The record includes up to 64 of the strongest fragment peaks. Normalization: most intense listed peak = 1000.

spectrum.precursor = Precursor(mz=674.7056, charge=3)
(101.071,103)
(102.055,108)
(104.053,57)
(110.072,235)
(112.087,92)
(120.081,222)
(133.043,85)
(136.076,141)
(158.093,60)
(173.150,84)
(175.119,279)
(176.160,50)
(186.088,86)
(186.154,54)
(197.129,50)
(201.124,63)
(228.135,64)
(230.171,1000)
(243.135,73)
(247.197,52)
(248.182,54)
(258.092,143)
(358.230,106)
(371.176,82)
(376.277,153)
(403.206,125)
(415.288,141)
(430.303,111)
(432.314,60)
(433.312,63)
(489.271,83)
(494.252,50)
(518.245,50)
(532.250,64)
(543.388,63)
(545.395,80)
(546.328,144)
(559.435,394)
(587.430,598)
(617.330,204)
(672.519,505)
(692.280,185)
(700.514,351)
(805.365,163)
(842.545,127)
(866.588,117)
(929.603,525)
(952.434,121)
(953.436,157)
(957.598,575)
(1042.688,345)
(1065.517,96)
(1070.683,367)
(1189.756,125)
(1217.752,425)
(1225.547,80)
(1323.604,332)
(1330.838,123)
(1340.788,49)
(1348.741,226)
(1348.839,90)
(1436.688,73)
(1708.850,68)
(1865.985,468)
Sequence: [TMT6plex]-K[TMT6plex]LPC[Carbamidomethyl]IFIC[Carbamidomethyl]ENNR, 99%
PTMs: a TMT 6/10/11-plex tag on the N-terminus, a TMT 6/10/11-plex tag on K1, carbamidomethylation on C4 and carbamidomethylation on C8
Molecular formula: C83[13C]8H150N22[15N]2O23S2
Error: -0.3 ppm
Share of listed intensity explained: 64%
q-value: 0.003
Precursor neutral mass: 2021.095 Da
Stretches of unproven order: none
Marked peaks:
imm. E	102.055
imm. R-NH3	112.087
imm. F	120.081
imm. C(cam)	133.043
y1-NH3	158.093
y1	175.119
tag ion	230.171
int. PC[Carbamidomethyl]	258.092
int. LPC[Carbamidomethyl]	371.176
y3	403.206
int. PC[Carbamidomethyl]IF	518.245
y4	532.250
a1	559.435
b1	587.430
a2	672.519
y5	692.280
b2	700.514
y6	805.365
a4	929.603
y7	952.434
b4	957.598
a5	1042.688
y8	1065.517
b5	1070.683
a6	1189.756
b6	1217.752
y9	1225.547
b7	1330.838

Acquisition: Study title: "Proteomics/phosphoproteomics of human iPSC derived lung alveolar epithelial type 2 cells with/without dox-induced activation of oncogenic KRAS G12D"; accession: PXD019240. Material from Homo sapiens was analysed. Recorded for this sample: strain: iPSC line with NKX2-1 GFP and SFTPC tdTomato reporters; material: iPSC-derived alveolar epithelial type 2 cells; genotype: doxycycline-inducible KRAS G12D in AAVS1; extract: whole proteome; tmt mix: doxycycline vs vehicle. The digesting enzyme was trypsin. The mass spectrometer was Q Exactive HF-X. Fragments with a clear isotope pattern were recalculated as singly charged ions.